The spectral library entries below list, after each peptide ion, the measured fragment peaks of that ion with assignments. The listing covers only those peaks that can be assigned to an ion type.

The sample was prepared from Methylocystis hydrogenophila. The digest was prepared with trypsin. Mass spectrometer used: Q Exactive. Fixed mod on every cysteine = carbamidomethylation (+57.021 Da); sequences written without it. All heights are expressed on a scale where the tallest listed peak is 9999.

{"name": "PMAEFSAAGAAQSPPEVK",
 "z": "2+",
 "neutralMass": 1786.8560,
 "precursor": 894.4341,
 "peakList": [[129.102, 310, "y1-H2O+"], [147.113, 614, "y1+"], [201.087, 485, "int AE"], [201.106, 3686, "a2+"], [203.085, 287, "int MA"], [229.101, 4011, "b2+"], [246.181, 875, "y2+"], [300.138, 3813, "b3+"], [324.156, 722, "int PPE"], [332.129, 493, "int MAE"], [348.156, 732, "int AEF"], [401.186, 870, "a4+"], [411.189, 272, "int SPPE"], [423.224, 844, "int PPEV"], [429.180, 5019, "b4+"], [435.188, 287, "int AEFS"], [472.277, 1150, "y4+"], [548.254, 1258, "a5+"], [551.320, 662, "y5-H2O+"], [569.329, 9999, "y5+"], [576.249, 1527, "b5+"], [645.269, 506, "b6-H2O+"], [656.362, 3054, "y6+"], [663.280, 981, "b6+"], [706.320, 467, "a7+"], [716.307, 806, "b7-H2O+"], [734.318, 749, "b7+"], [767.394, 467, "y7-NH3+"], [777.359, 411, "a8+"], [784.420, 950, "y7+"], [787.348, 379, "b8-H2O+"], [805.355, 978, "b8+"], [855.457, 1897, "y8+"], [885.433, 532, "precursor-H2O++"], [926.495, 1202, "y9+"], [933.407, 351, "b10+"], [983.516, 5751, "y10+"], [1004.454, 463, "b11+"], [1054.553, 4558, "y11+"], [1125.589, 3061, "y12+"], [1132.511, 413, "b12+"], [1194.610, 349, "y13-H2O+"], [1212.623, 4775, "y13+"], [1219.542, 694, "b13+"], [1359.691, 3120, "y14+"], [1488.734, 1363, "y15+"], [1559.771, 1957, "y16+"], [1690.808, 352, "y17+"]]}
Probability: 0.99